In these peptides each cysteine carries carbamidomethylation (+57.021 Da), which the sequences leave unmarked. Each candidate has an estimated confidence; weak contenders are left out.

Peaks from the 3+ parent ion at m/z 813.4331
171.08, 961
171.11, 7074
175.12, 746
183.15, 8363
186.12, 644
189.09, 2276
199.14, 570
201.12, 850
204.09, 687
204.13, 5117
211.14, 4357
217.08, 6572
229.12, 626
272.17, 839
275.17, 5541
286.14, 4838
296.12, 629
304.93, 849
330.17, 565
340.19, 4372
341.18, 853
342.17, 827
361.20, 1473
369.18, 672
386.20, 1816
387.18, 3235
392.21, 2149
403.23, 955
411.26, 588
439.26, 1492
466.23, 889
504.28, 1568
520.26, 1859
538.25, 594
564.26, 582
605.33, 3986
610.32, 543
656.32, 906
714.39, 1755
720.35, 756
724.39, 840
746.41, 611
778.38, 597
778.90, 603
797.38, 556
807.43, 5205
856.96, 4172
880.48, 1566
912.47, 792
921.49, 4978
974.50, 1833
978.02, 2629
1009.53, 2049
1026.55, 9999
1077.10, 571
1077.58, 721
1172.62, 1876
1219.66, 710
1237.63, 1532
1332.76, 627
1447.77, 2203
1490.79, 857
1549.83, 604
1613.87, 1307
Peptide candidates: {"GLDTPIEVGEVRPIEIDTTQAGK": "99%"}
Mods: none; Elemental formula: C105H176N28O38; Calculated monoisotopic mass: 2437.2700 Da; Intensity explained: 76%; From protein: Uncharacterized protein (DPMN_118122, A0A9D4JN80); Position in protein: 1444-1466; Precursor neutral mass: 2437.277 Da; Stretches of unproven order: G1-L2, G9-E10, V11-R12, P13-I16, G22-K23
Annotated peaks:
mz,ion
1026.55,y(19)^2+
183.15,PI-28 internal
171.11,b(2)
217.08,DT internal
275.17,y(3)
807.43,y(15)^2+
204.13,y(2)
921.49,y(17)^2+
286.14,b(3)
340.19,PIE internal
211.14,PI internal
856.96,y(16)^2+
605.33,y(6)
387.18,b(4)
978.02,y(18)^2+
189.09,DT-28 internal
1009.53,b(19)-18^2+
1172.62,y(11)
386.20,y(4)-17
714.39,y(13)^2+
504.28,y(5)
439.26,PIEV internal
403.23,y(4)
466.23,b(5)-18
201.12,LD-28 internal
720.35,y(7)
369.18,b(4)-18
186.12,y(2)-18
229.12,LD internal
330.17,LDT internal

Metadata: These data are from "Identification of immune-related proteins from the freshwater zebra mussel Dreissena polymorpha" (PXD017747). Sample origin: Dreissena polymorpha. The peptides come from proteins digested with trypsin. Run on Q Exactive HF.